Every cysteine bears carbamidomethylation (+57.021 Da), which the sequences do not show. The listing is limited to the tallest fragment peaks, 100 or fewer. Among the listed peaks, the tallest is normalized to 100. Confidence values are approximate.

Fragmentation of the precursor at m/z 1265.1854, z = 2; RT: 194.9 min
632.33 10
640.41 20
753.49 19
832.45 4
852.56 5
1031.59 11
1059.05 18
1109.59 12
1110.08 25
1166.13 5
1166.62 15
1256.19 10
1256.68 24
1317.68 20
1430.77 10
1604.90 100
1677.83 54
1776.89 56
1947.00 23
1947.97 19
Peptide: VVITGLGIVSCLGNDKATVTENLR
Reliability: near certain, 99%
Mods: only the fixed ones
Precursor mass error: -2.8 ppm
Backbone bonds with an ion: 12 of 23
Protein: 3-oxoacyl-[acyl-carrier-protein] synthase 1 (fabB, Q88FC3)
Taxon: Pseudomonas putida
Precursor neutral mass: 2528.356 Da
Residues the ladder does not order: G5-L6, S10-C11, G13-D15, K16-A17, T18-V19, T20-R24
Marked peaks:
| m/z | ion |
|---|---|
| 1776.89 | y16 |
| 1677.83 | y15 |
| 1256.68 | precursor-NH3²⁺ |
| 1947.00 | y18 |
| 1317.68 | y12 |
| 640.41 | b7 |
| 753.49 | b8 |
| 1059.05 | y20²⁺ |
| 1109.59 | y21²⁺ |
| 1031.59 | y9 |
| 632.33 | y5 |
| 1430.77 | y13 |
| 1256.19 | precursor-H2O²⁺ |
| 1166.13 | y22²⁺ |
| 852.56 | b9 |
| 832.45 | y7 |

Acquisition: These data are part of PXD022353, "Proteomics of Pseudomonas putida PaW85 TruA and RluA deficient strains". The sample originates from Pseudomonas putida KT2440. Recorded for this sample: strain: PaW85 (KT2440 isogenic); material: whole cells; genotype: wild type; medium: M9 glucose + casamino acids; time: mid-log phase. Protein digestion was performed with trypsin. Spectrometer: LTQ Orbitrap XL.